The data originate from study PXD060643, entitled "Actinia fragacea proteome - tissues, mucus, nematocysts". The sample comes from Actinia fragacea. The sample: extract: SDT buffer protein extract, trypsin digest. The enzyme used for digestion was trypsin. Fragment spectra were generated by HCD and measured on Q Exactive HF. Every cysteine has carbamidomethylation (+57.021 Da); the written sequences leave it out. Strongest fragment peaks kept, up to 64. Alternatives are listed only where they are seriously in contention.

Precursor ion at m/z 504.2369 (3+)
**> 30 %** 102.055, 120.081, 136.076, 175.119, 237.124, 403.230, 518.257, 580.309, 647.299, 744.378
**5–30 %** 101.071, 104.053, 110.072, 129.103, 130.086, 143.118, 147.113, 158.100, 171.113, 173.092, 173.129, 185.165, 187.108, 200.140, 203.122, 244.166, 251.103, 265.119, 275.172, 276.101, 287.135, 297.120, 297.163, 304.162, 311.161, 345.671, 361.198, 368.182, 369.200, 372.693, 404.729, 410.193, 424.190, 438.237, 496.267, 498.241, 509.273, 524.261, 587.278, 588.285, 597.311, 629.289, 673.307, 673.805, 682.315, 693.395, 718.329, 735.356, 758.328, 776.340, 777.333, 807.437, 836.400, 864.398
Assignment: FGRYPNEEDVER (near certain)
Molecular formula: C65H95N19O23; Theoretical neutral mass: 1509.6848 Da; Mass error: +2.7 ppm; Cleavages seen: 10 of 11; Order not fixed by the main ion series: G2-R3
Peak annotations:
175.119 → y(1)
304.162 → y(2)
403.230 → y(3)
518.257 → y(4)
647.299 → y(5)
776.340 → y(6)
682.315 → y(11)(2+)
361.198 → b(3)
524.261 → b(4)
311.161 → b(5)(2+)
735.356 → b(6)
368.182 → b(6)(2+)
864.398 → b(7)
287.135 → y(2)-NH3
629.289 → y(5)-H2O
758.328 → y(6)-H2O
673.307 → y(11)-H2O(2+)
673.805 → y(11)-NH3(2+)
718.329 → b(6)-NH3
424.190 → b(7)-NH3(2+)
496.267 → a(4)
836.400 → a(7)
102.055 → imm(E)
120.081 → imm(F)
136.076 → imm(Y)